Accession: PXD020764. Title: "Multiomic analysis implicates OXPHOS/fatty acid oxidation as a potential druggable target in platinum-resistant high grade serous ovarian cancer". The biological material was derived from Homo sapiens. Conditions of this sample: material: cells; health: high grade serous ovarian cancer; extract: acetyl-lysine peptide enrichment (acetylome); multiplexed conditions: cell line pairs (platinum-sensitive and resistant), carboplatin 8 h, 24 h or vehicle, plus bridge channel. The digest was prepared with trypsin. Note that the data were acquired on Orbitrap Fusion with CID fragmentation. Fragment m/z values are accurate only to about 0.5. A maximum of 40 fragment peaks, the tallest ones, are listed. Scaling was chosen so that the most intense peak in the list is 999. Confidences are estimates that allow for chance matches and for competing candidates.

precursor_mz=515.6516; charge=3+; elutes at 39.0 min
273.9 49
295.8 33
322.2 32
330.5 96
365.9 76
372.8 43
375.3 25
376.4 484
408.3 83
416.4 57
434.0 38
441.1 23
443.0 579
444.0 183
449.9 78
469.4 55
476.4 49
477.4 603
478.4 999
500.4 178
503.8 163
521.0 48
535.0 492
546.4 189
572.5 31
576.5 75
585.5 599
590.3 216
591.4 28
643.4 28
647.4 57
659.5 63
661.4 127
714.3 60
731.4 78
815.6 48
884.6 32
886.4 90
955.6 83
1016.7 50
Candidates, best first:
* [TMT6plex]-TSTGAPAAIK[Acetyl]K[TMT6plex], fairly confident
Theoretical neutral mass: 1543.9339 Da | Precursor error: -0.6 ppm | Bonds covered: 6 of 10 | Protein: Macrophage-capping protein (CAPG, P40121) | Measured neutral mass: 1543.933 Da | Residues the ladder does not order: T1-A5
Peak assignments: 376.4 y1+, 546.4 y2+, 273.9 y2++, 659.5 y3+, 330.5 y3++, 365.9 y4++, 449.9 y6++, 647.4 b5+, 372.8 b6++, 815.6 b7+, 408.3 b7++, 886.4 b8+, 500.4 b9++, 585.5 b10++